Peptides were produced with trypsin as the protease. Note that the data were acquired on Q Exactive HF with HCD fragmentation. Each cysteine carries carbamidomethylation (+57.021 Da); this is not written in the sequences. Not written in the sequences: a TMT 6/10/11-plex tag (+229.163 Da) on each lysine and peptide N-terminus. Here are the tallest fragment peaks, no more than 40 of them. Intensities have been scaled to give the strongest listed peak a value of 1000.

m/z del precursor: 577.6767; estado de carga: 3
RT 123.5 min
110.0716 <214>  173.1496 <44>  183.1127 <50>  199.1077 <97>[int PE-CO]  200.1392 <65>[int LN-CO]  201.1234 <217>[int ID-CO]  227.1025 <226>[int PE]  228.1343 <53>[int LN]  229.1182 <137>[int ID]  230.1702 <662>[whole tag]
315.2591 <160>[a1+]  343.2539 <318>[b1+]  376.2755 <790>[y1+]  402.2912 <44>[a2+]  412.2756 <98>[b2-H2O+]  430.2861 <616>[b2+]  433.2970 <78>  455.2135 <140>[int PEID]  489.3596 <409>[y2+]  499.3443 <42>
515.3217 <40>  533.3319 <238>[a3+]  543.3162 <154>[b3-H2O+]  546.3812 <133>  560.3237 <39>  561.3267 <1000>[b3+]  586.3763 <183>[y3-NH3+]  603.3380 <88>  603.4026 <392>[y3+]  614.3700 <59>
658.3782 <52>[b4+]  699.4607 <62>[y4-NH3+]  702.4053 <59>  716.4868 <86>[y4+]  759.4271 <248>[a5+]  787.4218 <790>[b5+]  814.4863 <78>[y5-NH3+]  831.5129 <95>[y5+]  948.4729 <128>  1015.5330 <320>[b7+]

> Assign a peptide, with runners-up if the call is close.
1) ISMPEIDLNLK [99%]

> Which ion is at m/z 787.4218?
The peak at m/z 787.4218 belongs to b5+, i.e. the first 5 residues (ISMPE), charge 1+.

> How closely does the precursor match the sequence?
Using the theoretical m/z of 577.6757, one obtains an error of +1.7 ppm.

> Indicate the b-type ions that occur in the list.
b1, b2, b3, b4, b5 and b7.